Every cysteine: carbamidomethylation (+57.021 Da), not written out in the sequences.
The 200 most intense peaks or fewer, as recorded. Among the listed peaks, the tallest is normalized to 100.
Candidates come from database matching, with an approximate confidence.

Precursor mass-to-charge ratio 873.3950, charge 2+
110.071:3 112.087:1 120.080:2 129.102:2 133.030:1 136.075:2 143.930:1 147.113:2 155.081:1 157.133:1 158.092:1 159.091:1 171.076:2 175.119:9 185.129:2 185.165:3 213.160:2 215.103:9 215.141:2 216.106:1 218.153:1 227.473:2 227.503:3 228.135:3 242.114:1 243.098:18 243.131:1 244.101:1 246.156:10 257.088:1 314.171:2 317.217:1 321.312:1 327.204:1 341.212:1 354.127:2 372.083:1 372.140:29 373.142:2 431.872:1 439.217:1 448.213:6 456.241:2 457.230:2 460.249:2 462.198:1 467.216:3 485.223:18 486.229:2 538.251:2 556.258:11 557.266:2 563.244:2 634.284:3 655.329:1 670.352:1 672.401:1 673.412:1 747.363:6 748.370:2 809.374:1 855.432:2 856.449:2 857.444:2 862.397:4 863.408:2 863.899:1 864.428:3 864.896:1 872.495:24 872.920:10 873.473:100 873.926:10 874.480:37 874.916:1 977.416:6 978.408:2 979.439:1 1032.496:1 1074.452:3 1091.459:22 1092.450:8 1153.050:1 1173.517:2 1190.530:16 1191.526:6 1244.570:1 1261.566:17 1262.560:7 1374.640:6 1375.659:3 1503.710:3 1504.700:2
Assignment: (+26.02)-SEELAVNDDLADSDAR
P(correct): 0.70
Matched peaks: Imm-R-NH3 at 112.09, internal-LA-CO at 157.13, y1-NH3 at 158.09, y1 at 175.12, internal-LA at 185.13, a2 at 215.10, a2 M+1 at 216.11, b2 at 243.10, b2 M+1 at 244.10, y2 at 246.16, internal-ELA at 314.17, b3-H2O at 354.13, b3 at 372.14, b3 M+1 at 373.14, y4 at 448.21, a4 at 457.23, b4-H2O at 467.22, b4 at 485.22, b4 M+1 at 486.23, b5-H2O at 538.25, b5 at 556.26, b5 M+1 at 557.27, y5 at 563.24, y6 at 634.28, b6 at 655.33, y7 at 747.36, y7 M+1 at 748.37, y8 at 862.40, y9 at 977.42, y10 at 1091.46, y11 at 1190.53, y11 M+1 at 1191.53, y12 at 1261.57, y12 M+1 at 1262.56, y13 at 1374.64

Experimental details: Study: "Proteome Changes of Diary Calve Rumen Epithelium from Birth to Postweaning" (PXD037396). Taxon: Bos taurus. Sample details: strain: Holstein; material: rumen epithelium. Protease: trypsin. Peptides were fragmented with HCD and the spectra were recorded on Q Exactive HF.